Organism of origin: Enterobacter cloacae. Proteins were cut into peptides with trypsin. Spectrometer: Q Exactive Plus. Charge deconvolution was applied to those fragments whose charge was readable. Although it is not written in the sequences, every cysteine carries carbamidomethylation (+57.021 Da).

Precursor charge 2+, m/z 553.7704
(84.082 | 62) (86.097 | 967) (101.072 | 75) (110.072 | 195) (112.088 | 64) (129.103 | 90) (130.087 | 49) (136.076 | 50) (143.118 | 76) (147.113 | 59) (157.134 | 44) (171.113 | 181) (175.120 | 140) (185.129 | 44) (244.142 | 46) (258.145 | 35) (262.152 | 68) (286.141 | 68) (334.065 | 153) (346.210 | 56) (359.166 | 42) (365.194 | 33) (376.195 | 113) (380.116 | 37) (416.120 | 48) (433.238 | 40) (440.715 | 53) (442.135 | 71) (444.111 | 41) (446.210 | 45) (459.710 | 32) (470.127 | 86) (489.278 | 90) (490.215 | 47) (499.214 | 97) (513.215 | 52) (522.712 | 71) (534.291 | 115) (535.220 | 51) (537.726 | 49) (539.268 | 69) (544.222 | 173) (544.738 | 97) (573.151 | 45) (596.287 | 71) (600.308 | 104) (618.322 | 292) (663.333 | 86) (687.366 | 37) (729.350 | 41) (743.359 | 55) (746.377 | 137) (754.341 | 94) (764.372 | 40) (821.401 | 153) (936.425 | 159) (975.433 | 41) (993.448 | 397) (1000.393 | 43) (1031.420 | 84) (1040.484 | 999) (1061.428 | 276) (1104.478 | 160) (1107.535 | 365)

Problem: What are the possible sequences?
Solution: LGDGTETSAQK (0.99)

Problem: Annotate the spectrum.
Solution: imm K-NH3 = 84.082, imm L/I = 86.097, imm Q = 101.072, y1-H2O = 129.103, y1-NH3 = 130.087, a2 = 143.118, y1 = 147.113, b2 = 171.113, a3 = 258.145, b3 = 286.141, y3 = 346.210, y4 = 433.238, y9-H2O^2+ = 459.710, y5 = 534.291, y6 = 663.333, y7-H2O = 746.377, y7 = 764.372, y8 = 821.401, y9 = 936.425, y10-H2O = 975.433, y10 = 993.448

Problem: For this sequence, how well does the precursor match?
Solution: m/z calculated: 553.7698. Resulting error: +1.0 ppm.

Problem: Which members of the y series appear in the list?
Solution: y1, y3, y4, y5, y6, y7, y8, y9 and y10.

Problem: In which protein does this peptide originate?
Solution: Phenylacetate-CoA oxygenase subunit PaaI (paaI, A0A2T4Y2G1), residues 144 to 154; number of other genes with the same peptide: 3.

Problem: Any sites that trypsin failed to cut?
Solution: The peptide contains none.